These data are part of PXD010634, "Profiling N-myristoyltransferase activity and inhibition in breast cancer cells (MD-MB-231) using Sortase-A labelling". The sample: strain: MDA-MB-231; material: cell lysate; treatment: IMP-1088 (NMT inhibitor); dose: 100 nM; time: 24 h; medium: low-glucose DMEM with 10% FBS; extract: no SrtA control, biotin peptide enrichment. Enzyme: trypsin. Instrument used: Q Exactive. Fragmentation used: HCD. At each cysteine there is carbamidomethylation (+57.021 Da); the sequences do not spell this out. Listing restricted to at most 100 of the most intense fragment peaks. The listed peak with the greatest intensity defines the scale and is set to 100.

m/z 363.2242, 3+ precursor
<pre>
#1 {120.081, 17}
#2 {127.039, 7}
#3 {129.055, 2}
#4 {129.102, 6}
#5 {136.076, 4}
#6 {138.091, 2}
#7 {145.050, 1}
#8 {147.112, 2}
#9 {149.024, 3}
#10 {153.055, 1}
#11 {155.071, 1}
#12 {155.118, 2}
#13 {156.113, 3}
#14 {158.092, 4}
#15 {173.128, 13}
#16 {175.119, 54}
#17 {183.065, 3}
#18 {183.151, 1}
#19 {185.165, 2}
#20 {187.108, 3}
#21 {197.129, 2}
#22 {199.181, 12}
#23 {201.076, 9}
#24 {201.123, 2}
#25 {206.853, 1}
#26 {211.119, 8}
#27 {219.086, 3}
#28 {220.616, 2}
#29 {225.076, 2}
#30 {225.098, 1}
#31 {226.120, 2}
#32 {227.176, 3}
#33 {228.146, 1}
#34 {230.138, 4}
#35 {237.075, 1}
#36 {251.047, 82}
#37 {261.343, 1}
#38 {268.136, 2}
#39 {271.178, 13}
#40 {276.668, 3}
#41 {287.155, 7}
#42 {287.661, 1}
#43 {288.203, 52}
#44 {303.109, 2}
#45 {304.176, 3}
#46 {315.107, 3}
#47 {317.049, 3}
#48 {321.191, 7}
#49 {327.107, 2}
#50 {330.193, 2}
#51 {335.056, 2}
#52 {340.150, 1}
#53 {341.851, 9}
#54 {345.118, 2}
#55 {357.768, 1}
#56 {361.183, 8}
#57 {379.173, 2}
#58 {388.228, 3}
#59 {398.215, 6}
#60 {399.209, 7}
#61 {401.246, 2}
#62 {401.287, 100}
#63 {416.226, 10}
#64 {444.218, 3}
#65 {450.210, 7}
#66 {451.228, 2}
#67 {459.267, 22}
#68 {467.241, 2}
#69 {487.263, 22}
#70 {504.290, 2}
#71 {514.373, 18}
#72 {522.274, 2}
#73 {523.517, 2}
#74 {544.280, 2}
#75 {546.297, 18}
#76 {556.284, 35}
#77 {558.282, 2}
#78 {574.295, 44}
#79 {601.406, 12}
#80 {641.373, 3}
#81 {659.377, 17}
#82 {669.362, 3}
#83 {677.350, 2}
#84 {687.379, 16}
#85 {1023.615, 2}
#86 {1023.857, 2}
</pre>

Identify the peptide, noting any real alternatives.
ARTSASIILR, firm, 99%

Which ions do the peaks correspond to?
y1-NH3 at 158.092; internal SI-CO at 173.128; y1 at 175.119; internal II-CO at 199.181; internal SI at 201.123; b2-NH3 at 211.119; internal II at 227.176; b2 at 228.146; y2-NH3 at 271.178; y2 at 288.203; a4 at 388.228; b4-H2O at 398.215; y3 at 401.287; b4 at 416.226; a5 at 459.267; b5 at 487.263; y4 at 514.373; a6 at 546.297; b6-H2O at 556.284; b6 at 574.295; y5 at 601.406; b7-H2O at 669.362; b7 at 687.379

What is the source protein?
T-complex protein 1 subunit alpha (TCP1, P17987), residues 369 to 378.

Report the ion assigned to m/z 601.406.
Peak m/z 601.406 -> y5: the last 5 residues (SIILR), charge 1+.

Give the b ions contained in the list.
b2, b4, b5, b6 and b7.